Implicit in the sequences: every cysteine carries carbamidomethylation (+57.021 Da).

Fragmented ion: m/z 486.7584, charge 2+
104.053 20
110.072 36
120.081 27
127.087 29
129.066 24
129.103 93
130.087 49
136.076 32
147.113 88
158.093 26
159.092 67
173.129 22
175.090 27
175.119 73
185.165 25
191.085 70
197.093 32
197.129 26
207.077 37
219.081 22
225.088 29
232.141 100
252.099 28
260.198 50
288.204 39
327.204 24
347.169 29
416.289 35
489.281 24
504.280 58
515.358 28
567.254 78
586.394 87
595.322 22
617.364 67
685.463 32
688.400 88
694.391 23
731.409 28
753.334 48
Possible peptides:
1. (+42.01)-NQALSEIR (fairly high, 90%)
Monoisotopic mass: 971.5036 Da; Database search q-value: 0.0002; Observed mass: 971.502 Da; Residues whose order the peaks leave open: N1-Q2, S5-E6
Fragment annotation: y1 = 175.119; y2 = 288.204; y4 = 504.280; y5 = 617.364; y6 = 688.400; y1-NH3 = 158.093; a1 = 129.066

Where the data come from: The biological material was derived from Bombyx mori. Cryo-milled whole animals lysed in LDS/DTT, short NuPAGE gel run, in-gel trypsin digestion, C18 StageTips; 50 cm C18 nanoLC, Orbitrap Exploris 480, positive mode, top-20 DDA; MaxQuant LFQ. The sample: material: whole animal; time: pupa, day 3 post-pupation; stage: pupa. The peptides come from proteins digested with trypsin. Instrument = Orbitrap Exploris 480; fragmentation = HCD.